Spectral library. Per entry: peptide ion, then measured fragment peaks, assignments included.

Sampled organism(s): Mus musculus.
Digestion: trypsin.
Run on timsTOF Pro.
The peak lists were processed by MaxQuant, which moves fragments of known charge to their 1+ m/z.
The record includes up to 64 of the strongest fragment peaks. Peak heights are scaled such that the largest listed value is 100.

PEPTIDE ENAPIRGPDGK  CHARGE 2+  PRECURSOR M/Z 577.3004
246.096 [2]
252.096 [1]
269.121 [2]
285.162 [2]
289.090 [2]
297.113 [1]
299.097 [2]
311.129 [2]
315.124 [6]
326.084 [2]
327.053 [2]
393.177 [2]
402.722 [1]
411.738 [1]
420.234 [11]
421.536 [2]
426.203 [1]
447.262 [2]
454.581 [2]
473.236 [4] = y5
484.729 [2]
490.733 [2]
497.903 [2]
501.279 [4]
505.702 [2]
512.781 [7] = y10^2
560.270 [2]
560.787 [2]
563.219 [2]
569.785 [5]
570.254 [2]
589.290 [2]
590.305 [1]
629.337 [7] = y6
636.347 [5] = int. PIRGPD
654.233 [1]
667.816 [2]
679.858 [2]
681.361 [5] = b6
708.390 [2]
709.416 [2]
711.372 [2]
725.398 [2] = y7-NH3
726.414 [1]
727.840 [1]
736.339 [1]
738.397 [2] = b7
769.402 [5]
821.460 [2] = y8-H2O
822.470 [2] = y8-H2O+i
839.474 [33] = y8
866.445 [6]
892.485 [2]
910.509 [28] = y9
915.336 [1]
932.470 [6] = b9-H2O
950.470 [15] = b9
1006.508 [2]
1117.570 [3]
1134.513 [3]
1135.580 [31]
1152.493 [10]
1153.593 [100] = parent
1156.546 [5]
Assignment confidence: 99%

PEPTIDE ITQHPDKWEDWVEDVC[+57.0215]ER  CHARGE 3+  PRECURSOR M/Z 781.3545
259.137 [2]
325.184 [4] = b3-H2O
443.225 [2]
452.262 [4] = a4
464.188 [9] = y3
480.255 [11] = b4
500.204 [2]
502.637 [2]
505.697 [2]
563.259 [6] = y4
577.297 [2]
579.689 [2]
586.341 [2]
639.302 [2]
678.285 [19] = y5
679.379 [3]
696.327 [2]
697.995 [2]
698.362 [2]
703.309 [2]
705.837 [5]
717.317 [2]
723.322 [2]
754.868 [4]
755.392 [4]
762.313 [2]
768.367 [6] = b12^2
776.023 [2]
785.403 [3]
807.329 [42] = y6
810.340 [2]
820.433 [2] = b7
887.399 [2]
906.398 [18] = y7
908.426 [4]
911.850 [2]
927.864 [2]
929.410 [2]
934.408 [3]
1029.502 [2]
1092.478 [4] = y8
1107.559 [5] = a9
1114.993 [2] = y17^2
1135.555 [5] = b9
1208.507 [3]
1232.549 [2]
1250.576 [12] = b10
1389.664 [3]
1408.656 [7] = a11
1412.669 [2]
1419.991 [2]
1436.658 [12] = b11
1536.738 [7]
1620.721 [2]
1779.810 [2] = b14
1863.812 [11]
1874.821 [2]
1999.863 [4] = y15
2229.942 [3]
2324.035 [3]
2342.048 [100] = parent
2624.187 [2]
2794.451 [2]
2816.793 [3]
Assignment confidence: 99%